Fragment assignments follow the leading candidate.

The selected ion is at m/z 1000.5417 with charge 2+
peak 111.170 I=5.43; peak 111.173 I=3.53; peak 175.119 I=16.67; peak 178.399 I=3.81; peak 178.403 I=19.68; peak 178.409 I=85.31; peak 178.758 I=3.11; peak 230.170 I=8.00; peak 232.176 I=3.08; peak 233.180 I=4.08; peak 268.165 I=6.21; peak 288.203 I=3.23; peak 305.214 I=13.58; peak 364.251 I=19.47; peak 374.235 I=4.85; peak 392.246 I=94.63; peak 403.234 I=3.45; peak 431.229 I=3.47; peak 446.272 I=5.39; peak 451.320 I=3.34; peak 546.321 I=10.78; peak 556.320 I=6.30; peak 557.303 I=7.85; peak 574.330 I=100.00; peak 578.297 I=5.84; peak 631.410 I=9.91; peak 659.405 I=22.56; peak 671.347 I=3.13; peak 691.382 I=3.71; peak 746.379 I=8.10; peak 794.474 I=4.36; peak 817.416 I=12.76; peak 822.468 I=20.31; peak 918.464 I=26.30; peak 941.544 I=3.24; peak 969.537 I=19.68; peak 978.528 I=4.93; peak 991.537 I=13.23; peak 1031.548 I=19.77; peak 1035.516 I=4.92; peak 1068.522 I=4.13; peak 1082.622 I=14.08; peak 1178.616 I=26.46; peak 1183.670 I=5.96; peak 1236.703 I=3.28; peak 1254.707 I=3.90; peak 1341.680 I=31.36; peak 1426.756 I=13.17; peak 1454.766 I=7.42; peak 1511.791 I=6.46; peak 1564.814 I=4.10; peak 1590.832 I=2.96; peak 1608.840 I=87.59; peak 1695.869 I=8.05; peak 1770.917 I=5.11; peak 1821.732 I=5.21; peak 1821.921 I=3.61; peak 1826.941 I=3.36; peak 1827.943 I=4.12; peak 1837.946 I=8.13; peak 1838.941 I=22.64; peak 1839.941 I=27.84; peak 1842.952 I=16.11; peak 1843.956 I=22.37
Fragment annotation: 175.119 -> y(1) | 288.203 -> y(2) | 446.272 -> y(4) | 574.330 -> y(5) | 746.379 -> y(7) | 817.416 -> y(8) | 918.464 -> y(9) | 1031.548 -> y(10) | 1178.616 -> y(11) | 1341.680 -> y(12) | 671.347 -> y(12)(2+) | 1454.766 -> y(13) | 1511.791 -> y(14) | 1608.840 -> y(15) | 392.246 -> b(1) | 546.321 -> b(3) | 659.405 -> b(4) | 822.468 -> b(5) | 969.537 -> b(6) | 1082.622 -> b(7) | 1183.670 -> b(8) | 1254.707 -> b(9) | 1426.756 -> b(11) | 556.320 -> y(5)-18 | 557.303 -> y(5)-17 | 1590.832 -> y(15)-18 | 1236.703 -> b(9)-18 | 1695.869 -> b(14)-17 | 364.251 -> a(1) | 631.410 -> a(4) | 794.474 -> a(5) | 941.544 -> a(6) | 991.537 -> p-18(2+) | 268.165 -> internal-PGL | 431.229 -> internal-PGLY | 578.297 -> internal-PGLYF | 691.382 -> internal-PGLYFL | 305.214 -> whole tag
Proposed peptide: (tmtpro)-SPGLYFLTAGDQGTLR
Conf.: confident
Precursor error: -0.5 ppm
Intensity explained: 70%
Protein match: Transducin beta-like protein 3 (TBL3, Q12788)
Protein's organism: Homo sapiens
Observed mass: 1999.069 Da
Residues the ladder does not order: G10-D11, G13-T14

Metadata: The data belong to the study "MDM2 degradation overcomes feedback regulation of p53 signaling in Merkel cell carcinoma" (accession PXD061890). The sample was prepared from Homo sapiens. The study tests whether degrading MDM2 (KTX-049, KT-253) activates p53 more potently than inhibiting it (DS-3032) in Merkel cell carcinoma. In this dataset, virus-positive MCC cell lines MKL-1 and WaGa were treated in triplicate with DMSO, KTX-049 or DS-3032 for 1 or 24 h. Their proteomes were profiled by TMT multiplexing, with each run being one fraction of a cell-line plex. Peptides were produced with trypsin as the protease. Instrument: Orbitrap Fusion Lumos (fragmentation by HCD).